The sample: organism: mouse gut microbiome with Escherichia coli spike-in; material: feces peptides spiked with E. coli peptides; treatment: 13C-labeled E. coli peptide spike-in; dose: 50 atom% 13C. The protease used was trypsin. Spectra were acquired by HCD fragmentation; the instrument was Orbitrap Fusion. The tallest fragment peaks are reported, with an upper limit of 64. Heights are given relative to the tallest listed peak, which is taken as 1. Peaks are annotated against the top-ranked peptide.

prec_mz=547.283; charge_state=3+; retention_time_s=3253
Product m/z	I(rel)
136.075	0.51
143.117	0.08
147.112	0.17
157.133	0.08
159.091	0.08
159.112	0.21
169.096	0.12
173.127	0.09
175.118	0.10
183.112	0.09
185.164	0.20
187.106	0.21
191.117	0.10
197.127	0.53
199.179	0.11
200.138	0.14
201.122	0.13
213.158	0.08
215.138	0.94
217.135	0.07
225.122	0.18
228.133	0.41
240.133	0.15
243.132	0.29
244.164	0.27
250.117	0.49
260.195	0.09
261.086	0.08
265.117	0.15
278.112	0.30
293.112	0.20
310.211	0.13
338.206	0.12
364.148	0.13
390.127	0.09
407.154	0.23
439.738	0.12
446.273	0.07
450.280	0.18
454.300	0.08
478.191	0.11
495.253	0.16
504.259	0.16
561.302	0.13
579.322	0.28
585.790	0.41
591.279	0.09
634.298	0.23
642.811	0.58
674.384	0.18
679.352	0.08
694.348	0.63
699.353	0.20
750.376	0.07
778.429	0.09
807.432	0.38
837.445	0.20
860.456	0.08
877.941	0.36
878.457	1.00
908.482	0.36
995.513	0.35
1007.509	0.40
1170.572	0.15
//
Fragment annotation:
147.112,y1
450.280,y3
579.322,y4
694.348,y5
807.432,y6
439.738,y7^2
1007.509,y8
504.259,y8^2
1170.572,y9
585.790,y9^2
642.811,y10^2
699.353,y11^2
243.132,b2
860.456,y7-H2O
495.253,y8-H2O^2
634.298,y10-NH3^2
225.122,b2-H2O
338.206,b3-H2O
215.138,a2
200.138,int(IN-CO)
228.133,int(IN)
250.117,int(NY-CO)
265.117,int(YE-CO)
278.112,int(NY)
293.112,int(YE)
364.148,int(YEA)
407.154,int(NYE)
478.191,int(NYEA)
136.075,immonium Y
Best candidate: ELINYEALDEFRK - 99%
Modifications: none
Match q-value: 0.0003
Order not fixed by the main ion series: E1-L2, F11-R12
Likely also present: VSAYIDWIK [z=2] - b2 187.106, y2 260.195, y3 446.273, y4 561.302, y5 674.384, y6 837.445, y7 908.482, y8 995.513